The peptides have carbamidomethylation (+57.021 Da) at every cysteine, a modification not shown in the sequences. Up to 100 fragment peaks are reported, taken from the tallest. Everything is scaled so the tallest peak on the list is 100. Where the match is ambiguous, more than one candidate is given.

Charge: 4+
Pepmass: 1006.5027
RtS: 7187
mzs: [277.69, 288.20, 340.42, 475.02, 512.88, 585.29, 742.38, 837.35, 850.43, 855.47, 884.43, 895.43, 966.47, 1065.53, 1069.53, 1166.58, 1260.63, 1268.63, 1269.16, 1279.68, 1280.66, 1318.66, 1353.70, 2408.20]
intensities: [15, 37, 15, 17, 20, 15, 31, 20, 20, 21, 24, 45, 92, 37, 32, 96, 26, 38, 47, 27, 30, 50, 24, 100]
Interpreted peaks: 288.20 = y2 +IR | 742.38 = y6 | 855.47 = y7 +L | 2408.20 = y21 | 1268.63 = y22++ +Q | 1353.70 = y24++ +AV | 884.43 = b9
Candidate peptides:
#1 GSPKLPSCGFSAQAVQALSACGERFAYVDILQNPDIR [low]

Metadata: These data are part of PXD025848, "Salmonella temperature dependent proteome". The sample was prepared from Salmonella enterica subsp. enterica serovar Typhimurium str. 14028S. Sample details: strain: 14028s (NCTC 12023); genotype: wild type; material: whole cell lysate; treatment: growth temperature 20 °C; medium: LB medium. Proteolysis: trypsin. Instrument for these spectra: Q Exactive.